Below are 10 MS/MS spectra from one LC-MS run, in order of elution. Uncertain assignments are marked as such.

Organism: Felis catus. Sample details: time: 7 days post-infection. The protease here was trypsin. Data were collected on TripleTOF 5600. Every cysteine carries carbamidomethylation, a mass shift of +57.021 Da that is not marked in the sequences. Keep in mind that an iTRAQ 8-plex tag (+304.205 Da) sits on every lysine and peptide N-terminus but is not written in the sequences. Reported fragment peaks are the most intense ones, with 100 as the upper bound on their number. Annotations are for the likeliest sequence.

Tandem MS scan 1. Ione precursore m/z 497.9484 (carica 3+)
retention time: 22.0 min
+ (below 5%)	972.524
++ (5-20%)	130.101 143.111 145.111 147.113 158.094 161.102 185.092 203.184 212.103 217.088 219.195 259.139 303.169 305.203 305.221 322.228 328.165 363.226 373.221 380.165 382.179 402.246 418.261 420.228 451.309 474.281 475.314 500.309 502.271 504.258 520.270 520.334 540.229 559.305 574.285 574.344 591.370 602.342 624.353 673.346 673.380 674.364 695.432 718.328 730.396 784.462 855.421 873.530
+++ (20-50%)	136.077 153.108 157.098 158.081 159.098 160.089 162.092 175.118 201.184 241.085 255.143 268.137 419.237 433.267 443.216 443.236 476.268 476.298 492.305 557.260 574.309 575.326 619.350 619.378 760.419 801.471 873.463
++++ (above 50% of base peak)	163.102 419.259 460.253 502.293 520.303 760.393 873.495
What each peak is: 175.118 [y1] | 460.253 [y4] | 574.285 [y5] | 760.393 [y7] | 873.463 [y8] | 419.259 [b1] | 520.303 [b2] | 619.378 [b3] | 158.094 [y1-NH3] | 259.139 [y2-NH3] | 443.216 [y4-NH3] | 557.260 [y5-NH3] | 502.293 [b2-H2O] | 602.342 [b3-NH3] | 801.471 [b5-H2O] | 492.305 [a2] | 591.370 [a3]
Candidate: NTVISVNPSTR
Assignment confidence: highly likely, 90%
Elemental formula: C56[13C]7H110N19[15N]O21; Calculated monoisotopic mass: 1490.8360 Da; Share of listed intensity explained: 36%; Protein's organism: Felis catus; Residues the ladder does not order: S5-V6, P8-T10

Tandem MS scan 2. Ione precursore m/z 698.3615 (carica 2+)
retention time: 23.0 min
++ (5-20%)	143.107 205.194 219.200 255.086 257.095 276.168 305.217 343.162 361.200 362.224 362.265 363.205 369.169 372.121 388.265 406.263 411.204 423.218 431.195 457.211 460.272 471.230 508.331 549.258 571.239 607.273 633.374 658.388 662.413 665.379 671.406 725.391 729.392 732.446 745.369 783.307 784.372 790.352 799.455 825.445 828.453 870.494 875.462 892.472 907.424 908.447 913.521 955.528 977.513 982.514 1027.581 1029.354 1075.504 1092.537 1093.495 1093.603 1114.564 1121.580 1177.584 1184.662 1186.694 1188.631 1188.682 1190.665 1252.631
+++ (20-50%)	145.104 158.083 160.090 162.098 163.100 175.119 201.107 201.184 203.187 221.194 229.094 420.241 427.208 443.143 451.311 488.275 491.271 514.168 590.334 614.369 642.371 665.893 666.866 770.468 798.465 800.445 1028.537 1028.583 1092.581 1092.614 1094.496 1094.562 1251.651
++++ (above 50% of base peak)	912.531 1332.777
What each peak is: none
Candidate: unidentified

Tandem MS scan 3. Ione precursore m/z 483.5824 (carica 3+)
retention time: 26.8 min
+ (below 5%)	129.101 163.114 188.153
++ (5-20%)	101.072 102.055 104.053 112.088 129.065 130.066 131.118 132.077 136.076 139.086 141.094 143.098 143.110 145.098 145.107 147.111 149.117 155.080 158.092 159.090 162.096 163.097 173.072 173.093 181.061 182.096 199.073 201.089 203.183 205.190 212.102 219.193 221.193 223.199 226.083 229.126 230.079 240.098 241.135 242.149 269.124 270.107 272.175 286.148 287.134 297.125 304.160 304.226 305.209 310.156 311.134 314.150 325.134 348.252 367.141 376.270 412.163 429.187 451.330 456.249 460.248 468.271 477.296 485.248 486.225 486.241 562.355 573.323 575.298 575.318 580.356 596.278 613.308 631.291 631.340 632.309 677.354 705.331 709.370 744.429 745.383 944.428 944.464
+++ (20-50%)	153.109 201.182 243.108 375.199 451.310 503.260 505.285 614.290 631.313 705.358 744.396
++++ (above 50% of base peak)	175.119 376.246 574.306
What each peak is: none
Candidate: no confident match

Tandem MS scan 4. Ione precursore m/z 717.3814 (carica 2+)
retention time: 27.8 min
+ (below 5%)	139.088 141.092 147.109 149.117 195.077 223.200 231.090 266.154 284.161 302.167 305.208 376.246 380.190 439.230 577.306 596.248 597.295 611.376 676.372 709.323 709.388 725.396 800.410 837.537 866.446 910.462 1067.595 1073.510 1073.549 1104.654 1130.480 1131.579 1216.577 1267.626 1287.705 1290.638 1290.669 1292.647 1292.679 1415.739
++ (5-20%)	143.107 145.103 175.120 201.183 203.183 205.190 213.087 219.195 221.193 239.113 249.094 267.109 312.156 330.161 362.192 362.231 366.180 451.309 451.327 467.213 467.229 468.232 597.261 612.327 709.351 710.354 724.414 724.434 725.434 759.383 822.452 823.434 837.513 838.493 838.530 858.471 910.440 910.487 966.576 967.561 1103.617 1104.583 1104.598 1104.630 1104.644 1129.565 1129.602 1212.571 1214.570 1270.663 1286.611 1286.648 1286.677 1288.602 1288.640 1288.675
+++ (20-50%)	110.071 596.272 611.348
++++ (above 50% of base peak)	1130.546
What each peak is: none
Candidate: unidentified

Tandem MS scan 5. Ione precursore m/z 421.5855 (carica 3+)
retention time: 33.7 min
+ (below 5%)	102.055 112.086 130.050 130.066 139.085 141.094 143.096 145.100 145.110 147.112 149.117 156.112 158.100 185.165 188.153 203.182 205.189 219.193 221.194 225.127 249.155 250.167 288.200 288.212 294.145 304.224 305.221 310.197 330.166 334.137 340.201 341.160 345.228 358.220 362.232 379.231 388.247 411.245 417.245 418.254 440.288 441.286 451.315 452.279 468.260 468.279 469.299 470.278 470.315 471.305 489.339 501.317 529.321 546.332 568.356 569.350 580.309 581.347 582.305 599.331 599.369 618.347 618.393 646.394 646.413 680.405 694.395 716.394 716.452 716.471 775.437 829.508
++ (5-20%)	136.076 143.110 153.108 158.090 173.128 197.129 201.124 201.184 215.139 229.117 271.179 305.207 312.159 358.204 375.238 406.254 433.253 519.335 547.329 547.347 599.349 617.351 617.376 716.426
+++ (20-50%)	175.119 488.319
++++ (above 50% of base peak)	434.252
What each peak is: 175.119 [y1] | 288.200 [y2] | 375.238 [y3] | 488.319 [y4] | 617.351 [y5] | 716.426 [y6] | 829.508 [y7] | 434.252 [b1] | 547.347 [b2] | 646.413 [b3] | 775.437 [b4] | 158.090 [y1-NH3] | 271.179 [y2-NH3] | 358.204 [y3-NH3] | 470.315 [y4-H2O] | 599.349 [y5-H2O] | 529.321 [b2-H2O] | 406.254 [a1] | 519.335 [a2] | 173.128 [int IS-CO] | 201.124 [int IS] | 229.117 [int VE] | 330.166 [int EIS] | 102.055 [Imm-E] | 112.086 [Imm-R-NH3]
Candidate: EIVEISLR
Assignment confidence: highly likely, 95%
Elemental formula: C49[13C]7H99N14[15N]O17; Calculated monoisotopic mass: 1261.7549 Da; Share of listed intensity explained: 57%; Protein's organism: Felis catus; Residues the ladder does not order: none

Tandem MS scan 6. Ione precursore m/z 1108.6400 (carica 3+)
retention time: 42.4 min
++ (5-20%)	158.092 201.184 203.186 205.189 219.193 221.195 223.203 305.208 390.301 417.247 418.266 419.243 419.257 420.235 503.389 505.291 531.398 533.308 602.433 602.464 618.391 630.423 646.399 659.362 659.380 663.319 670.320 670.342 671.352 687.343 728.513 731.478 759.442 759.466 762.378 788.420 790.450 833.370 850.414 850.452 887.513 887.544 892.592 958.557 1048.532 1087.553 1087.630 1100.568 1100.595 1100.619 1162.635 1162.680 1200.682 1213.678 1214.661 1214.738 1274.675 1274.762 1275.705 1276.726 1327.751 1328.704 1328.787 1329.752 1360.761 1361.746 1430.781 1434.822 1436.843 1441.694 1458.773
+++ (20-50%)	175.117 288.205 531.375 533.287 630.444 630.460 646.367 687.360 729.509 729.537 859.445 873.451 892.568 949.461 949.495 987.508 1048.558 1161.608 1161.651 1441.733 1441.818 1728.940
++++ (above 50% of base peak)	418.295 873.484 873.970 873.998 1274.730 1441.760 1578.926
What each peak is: 175.117 [y1] | 659.380 [y6] | 1578.926 [y11] | 1161.651 [y18(2+)] | 1274.675 [y20(2+)] | 418.295 [b1] | 531.375 [b2] | 1361.746 [b10] | 1458.773 [b11] | 158.092 [y1-NH3] | 873.998 [y13-H2O(2+)] | 1087.630 [y17-NH3(2+)] | 390.301 [a1] | 503.389 [a2] | 1430.781 [a11]
Candidate: IIASSPEMDLPTVSSLRKMGVNLTR
Assignment confidence: more likely than not, 70%

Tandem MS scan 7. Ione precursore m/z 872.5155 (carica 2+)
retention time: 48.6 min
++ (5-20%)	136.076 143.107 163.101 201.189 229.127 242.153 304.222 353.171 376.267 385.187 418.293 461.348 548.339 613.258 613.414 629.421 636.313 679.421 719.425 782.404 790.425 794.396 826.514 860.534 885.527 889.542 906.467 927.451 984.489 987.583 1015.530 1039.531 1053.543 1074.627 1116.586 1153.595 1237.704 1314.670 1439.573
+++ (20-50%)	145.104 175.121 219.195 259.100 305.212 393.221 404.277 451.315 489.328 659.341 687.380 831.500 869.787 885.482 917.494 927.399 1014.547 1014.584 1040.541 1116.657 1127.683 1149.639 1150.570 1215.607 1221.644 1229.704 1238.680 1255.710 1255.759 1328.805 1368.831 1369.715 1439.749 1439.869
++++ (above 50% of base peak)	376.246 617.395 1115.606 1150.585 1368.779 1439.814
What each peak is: 175.121 [y1] | 885.527 [y7] | 1014.547 [y8] | 1255.710 [y10] | 1368.779 [y11] | 376.246 [b1] | 489.328 [b2] | 617.395 [b3] | 987.583 [b6] | 1229.704 [b8] | 1237.704 [y10-H2O] | 1238.680 [y10-NH3] | 1439.814 [b10-NH3] | 461.348 [a2] | 305.212 [intact tag]
Candidate: ALQLEQELVQLR
Assignment confidence: more likely than not, 80%

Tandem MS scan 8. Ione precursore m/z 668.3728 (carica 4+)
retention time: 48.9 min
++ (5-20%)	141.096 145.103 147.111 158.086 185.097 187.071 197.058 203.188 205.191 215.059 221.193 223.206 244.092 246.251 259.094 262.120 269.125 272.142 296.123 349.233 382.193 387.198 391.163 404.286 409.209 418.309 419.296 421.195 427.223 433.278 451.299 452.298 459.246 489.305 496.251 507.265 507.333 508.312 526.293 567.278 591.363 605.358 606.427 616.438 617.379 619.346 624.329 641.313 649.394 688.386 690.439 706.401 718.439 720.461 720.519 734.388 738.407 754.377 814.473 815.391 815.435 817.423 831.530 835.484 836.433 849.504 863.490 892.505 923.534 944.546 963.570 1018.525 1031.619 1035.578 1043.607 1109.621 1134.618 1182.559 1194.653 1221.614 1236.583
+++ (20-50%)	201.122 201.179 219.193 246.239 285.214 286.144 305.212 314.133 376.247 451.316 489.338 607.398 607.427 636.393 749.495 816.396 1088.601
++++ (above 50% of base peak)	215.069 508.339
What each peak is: none
Candidate: unknown

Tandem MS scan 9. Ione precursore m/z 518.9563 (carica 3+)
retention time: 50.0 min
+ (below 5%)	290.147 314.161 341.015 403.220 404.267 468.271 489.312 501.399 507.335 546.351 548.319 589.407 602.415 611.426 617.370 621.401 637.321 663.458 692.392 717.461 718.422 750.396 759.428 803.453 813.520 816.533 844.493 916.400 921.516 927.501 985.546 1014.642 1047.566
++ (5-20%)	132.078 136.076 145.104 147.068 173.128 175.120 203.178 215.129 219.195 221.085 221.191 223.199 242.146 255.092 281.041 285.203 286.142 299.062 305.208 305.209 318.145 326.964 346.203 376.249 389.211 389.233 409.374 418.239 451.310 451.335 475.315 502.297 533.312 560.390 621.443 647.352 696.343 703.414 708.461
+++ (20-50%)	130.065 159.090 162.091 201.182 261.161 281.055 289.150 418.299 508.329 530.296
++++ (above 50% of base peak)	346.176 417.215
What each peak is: none
Candidate: unidentified

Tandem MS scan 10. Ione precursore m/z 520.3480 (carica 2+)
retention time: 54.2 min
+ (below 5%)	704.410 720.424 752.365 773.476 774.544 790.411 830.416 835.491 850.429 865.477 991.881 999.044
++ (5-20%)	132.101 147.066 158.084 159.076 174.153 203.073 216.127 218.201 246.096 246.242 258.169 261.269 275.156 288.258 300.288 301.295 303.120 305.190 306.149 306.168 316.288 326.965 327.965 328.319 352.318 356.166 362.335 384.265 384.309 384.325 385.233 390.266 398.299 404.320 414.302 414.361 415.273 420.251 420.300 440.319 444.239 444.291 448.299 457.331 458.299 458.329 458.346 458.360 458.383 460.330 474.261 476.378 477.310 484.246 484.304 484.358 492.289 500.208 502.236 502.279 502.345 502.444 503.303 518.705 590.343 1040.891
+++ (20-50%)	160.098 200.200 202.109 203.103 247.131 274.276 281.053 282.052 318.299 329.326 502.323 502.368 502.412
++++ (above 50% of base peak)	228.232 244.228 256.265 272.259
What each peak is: none
Candidate: not identified